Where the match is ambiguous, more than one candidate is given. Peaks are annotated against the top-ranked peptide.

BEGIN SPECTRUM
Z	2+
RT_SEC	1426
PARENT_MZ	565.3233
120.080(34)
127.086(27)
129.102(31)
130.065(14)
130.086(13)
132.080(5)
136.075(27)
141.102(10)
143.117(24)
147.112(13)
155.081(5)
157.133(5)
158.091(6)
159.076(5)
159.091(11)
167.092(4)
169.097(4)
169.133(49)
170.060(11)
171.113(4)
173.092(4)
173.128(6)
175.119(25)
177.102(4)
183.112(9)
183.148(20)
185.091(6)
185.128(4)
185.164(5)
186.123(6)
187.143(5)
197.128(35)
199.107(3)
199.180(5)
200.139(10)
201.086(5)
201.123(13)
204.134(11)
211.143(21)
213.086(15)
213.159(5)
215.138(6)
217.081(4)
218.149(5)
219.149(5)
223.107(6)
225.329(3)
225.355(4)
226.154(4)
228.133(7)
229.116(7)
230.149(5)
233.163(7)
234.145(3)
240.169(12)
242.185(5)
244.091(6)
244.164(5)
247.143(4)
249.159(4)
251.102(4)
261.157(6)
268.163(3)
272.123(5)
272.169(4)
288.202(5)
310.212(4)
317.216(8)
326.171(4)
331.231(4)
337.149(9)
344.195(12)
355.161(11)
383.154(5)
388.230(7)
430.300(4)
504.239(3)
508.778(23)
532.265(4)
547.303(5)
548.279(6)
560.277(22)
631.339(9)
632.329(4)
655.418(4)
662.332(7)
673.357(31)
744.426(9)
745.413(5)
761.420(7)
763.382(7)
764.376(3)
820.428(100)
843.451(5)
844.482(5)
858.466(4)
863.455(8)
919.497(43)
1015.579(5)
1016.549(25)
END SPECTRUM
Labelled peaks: imm. F at 120.08 | y1-NH3 at 158.09 | y1 at 175.12 | a2 at 183.15 | b2 at 211.14 | b3 at 310.21 | int. PVF at 344.20 | y4 at 388.23 | y9²⁺ at 508.78 | y5 at 560.28 | y6 at 673.36 | y7 at 820.43 | y8 at 919.50 | y9 at 1016.55
ID: IPVFLD(+57.02)GGVR (75%)
Observed mass: 1128.632 Da

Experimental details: The specimen is from Arabidopsis thaliana. Sample details: material: anthers; time: flower stage 12-15; extract: immunoprecipitate. Digest: trypsin. For these measurements the instrument was LTQ and fragmentation was done by HCD.